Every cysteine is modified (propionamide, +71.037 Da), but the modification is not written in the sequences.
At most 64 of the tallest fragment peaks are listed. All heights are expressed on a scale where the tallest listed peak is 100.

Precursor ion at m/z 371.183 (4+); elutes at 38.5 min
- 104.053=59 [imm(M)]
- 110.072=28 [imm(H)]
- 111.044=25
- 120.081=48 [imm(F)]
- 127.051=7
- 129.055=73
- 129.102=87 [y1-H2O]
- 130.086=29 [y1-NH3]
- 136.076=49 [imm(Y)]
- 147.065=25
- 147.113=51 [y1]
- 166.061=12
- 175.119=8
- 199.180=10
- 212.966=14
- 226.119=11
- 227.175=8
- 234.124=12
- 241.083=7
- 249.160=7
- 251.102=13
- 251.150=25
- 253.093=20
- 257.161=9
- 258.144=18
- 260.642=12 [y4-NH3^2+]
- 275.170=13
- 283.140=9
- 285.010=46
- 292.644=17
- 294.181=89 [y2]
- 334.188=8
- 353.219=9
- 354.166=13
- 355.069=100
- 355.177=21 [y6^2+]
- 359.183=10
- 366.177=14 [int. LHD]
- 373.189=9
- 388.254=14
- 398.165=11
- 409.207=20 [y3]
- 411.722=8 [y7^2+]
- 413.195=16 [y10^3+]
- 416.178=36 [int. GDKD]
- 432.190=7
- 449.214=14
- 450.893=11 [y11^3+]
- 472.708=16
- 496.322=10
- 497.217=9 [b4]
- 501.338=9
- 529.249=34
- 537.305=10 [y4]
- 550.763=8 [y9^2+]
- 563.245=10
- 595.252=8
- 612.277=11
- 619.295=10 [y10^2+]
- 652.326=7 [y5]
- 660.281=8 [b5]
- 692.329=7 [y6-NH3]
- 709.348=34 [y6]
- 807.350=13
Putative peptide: MLHDYIGDKDFK (firm)
Molecular formula: C67H100N16O20S; Calculated mass: 1480.7021 Da; Bonds covered: 11 of 11; Source protein: Aminopeptidase (NPEPPS, E1BP91); Position in protein: 449-460; Protein's organism: Bos taurus; Precursor neutral mass: 1480.703 Da; Order not shown by the fragments: none

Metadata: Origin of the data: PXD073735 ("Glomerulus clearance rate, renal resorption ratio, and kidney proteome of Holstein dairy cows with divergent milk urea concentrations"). Biological source: Bos taurus. enzyme=trypsin. These spectra were measured on Q Exactive HF.